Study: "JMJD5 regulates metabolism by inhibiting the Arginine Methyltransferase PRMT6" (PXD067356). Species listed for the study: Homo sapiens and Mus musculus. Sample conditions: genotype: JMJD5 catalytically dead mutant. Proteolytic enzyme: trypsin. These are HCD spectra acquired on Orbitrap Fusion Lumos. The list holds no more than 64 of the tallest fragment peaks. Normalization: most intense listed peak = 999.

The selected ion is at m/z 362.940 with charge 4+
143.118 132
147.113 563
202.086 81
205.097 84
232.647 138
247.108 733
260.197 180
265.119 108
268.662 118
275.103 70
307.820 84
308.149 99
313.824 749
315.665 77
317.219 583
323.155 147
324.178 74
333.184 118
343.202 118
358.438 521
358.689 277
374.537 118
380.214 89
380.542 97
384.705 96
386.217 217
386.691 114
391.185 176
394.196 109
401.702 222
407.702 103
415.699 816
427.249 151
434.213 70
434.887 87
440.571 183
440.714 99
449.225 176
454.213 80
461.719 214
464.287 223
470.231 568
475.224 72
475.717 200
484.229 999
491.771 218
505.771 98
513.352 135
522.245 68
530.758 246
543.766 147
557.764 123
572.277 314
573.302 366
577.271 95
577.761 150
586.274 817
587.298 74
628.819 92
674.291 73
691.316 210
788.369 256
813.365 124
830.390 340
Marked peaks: 147.11 y1 +K, 260.20 y2 +L, 317.22 y3 +G, 464.29 y4 +F, 232.65 y4^2, 343.20 y8^3, 386.22 y9^3 +E, 440.57 y10^3 +Y, 434.89 b10^3, 275.10 b2-H2O, 674.29 b5-H2O, 830.39 b6-H2O, 415.70 b6-H2O^2, 484.23 b7-H2O^2, 557.76 b8-H2O^2, 586.27 b9-H2O^2, 265.12 a2, 358.44 prec-H2O^4, 205.10 internal FG, 358.69 prec-H2O^4 iso1
Candidate: EYERNRHFGLK
Probability: 0.99
Lower-ranked matches: -
Calculated mass: 1447.7320 Da
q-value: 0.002
From protein: Disks large-associated protein 5 (DLGAP5, Q15398)
Residues: 38-48
Organism: Homo sapiens
Neutral mass: 1447.731 Da
Order not fixed by the main ion series: R4-H7